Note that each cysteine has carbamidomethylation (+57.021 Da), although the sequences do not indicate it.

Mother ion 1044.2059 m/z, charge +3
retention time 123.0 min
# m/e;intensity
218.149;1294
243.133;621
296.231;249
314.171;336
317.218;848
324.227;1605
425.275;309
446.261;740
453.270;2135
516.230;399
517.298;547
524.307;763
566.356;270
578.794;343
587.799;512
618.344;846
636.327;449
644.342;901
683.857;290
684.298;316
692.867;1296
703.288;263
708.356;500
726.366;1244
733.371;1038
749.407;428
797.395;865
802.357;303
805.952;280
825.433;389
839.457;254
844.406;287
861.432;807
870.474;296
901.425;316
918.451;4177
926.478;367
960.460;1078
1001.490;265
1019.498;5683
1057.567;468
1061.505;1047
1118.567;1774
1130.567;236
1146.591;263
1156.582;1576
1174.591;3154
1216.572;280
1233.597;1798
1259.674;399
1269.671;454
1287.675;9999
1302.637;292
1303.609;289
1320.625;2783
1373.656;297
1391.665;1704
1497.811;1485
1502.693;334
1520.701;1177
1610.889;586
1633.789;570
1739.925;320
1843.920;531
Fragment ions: 218.149 [y2 +AK] | 317.218 [y3 +V] | 446.261 [y4 +E] | 517.298 [y5 +A] | 618.344 [y6 +T] | 733.371 [y7 +D] | 861.432 [y8 +Q] | 918.451 [y9 +G] | 1019.498 [y10 +T] | 1118.567 [y11 +V] | 1233.597 [y12 +D] | 1320.625 [y13 +S] | 1391.665 [y14 +A] | 1520.701 [y15 +E] | 1633.789 [y16 +I] | 1843.920 [y18 +PI] | 797.395 [b8] | 960.460 [b9 +Y] | 1061.505 [b10 +T] | 1174.591 [b11 +L] | 587.799 [b11(2+)] | 1287.675 [b12 +L] | 644.342 [b12(2+)] | 692.867 [b13(2+) +P] | 1497.811 [b14 +I] | 749.407 [b14(2+)] | 1610.889 [b15 +I] | 805.952 [b15(2+)] | 1739.925 [b16 +E] | 870.474 [b16(2+)] | 844.406 [y8-NH3] | 901.425 [y9-NH3] | 1001.490 [y10-H2O] | 1216.572 [y12-NH3] | 1303.609 [y13-NH3] | 1373.656 [y14-H2O] | 1502.693 [y15-H2O] | 1156.582 [b11-H2O] | 578.794 [b11-H2O(2+)] | 1269.671 [b12-H2O] | 683.857 [b13-H2O(2+)] | 1146.591 [a11] | 1259.674 [a12] | 243.133 [int IE] | 314.171 [int IEA] | 324.227 [int LLP] | 425.275 [int TLLP] | 453.270 [int PIIE] | 524.307 [int PIIEA]
Candidate sequences:
* MVAGTSHLYTLLPIIEASDVTGQDTAEVAK - very high
Modified residues: none | Formula: C137H224N34O47S | Calculated mass: 3129.5904 Da | Precursor error: +1.8 ppm | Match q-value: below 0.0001 | Measured neutral mass: 3129.596 Da | Residues the ladder does not order: M1-L8, A29-K30

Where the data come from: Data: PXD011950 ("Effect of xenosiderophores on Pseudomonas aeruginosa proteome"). Organism(s): Pseudomonas aeruginosa PAO1. Recorded for this sample: strain: PAO1; material: cell lysate; medium: iron-starvation medium. The peptides come from proteins digested with trypsin. Tandem mass spectra were obtained on Q Exactive.